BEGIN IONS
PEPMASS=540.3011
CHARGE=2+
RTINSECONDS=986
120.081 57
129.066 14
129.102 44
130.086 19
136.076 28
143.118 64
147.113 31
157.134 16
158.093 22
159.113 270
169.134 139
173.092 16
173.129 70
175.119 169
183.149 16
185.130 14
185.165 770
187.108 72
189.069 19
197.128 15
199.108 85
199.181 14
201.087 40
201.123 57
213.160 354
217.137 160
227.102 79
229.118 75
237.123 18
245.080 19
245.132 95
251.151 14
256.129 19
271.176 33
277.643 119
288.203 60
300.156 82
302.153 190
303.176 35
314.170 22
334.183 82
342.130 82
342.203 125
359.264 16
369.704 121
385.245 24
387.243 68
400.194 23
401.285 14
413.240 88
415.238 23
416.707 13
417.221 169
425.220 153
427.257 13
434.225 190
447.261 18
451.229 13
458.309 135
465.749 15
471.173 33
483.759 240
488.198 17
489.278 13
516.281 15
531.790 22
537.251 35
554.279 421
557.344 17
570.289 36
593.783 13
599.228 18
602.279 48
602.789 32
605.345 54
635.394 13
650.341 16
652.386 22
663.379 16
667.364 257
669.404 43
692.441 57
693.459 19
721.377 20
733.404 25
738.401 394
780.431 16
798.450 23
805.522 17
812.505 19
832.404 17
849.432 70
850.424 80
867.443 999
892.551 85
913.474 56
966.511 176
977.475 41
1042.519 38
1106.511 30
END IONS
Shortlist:
1. IVEALHNQR	99%
Modifications: none | Formula: C46H78N16O14 | Monoisotopic mass: 1078.5883 Da | Bond coverage: 8 of 8 | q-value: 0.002 | Measured neutral mass: 1078.588 Da | Termini: one end was not made by the enzyme | Residues the ladder does not order: none
Assigned peaks: 157.134 is internal AL-CO; 158.093 is y1-NH3; 173.092 is internal EA-CO; 175.119 is y1; 185.130 is internal AL; 185.165 is a2; 201.087 is internal EA; 201.123 is internal VE-CO; 213.160 is b2; 229.118 is internal VE; 251.151 is internal LH; 277.643 is y4++; 300.156 is internal VEA; 303.176 is y2; 314.170 is internal EAL; 334.183 is y5++; 342.203 is b3; 369.704 is y6++; 385.245 is a4; 400.194 is y3-NH3; 413.240 is b4; 417.221 is y3; 425.220 is y7-H2O++; 434.225 is y7++; 451.229 is internal EALH; 483.759 is y8++; 531.790 is p-NH3++; 537.251 is y4-NH3; 554.279 is y4; 650.341 is y5-NH3; 663.379 is b6; 667.364 is y5; 721.377 is y6-NH3; 738.401 is y6; 849.432 is y7-H2O; 850.424 is y7-NH3; 867.443 is y7; 966.511 is y8

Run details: Sample conditions: strain: H9c2. The digestion used trypsin. The technique used to fragment the peptides was HCD.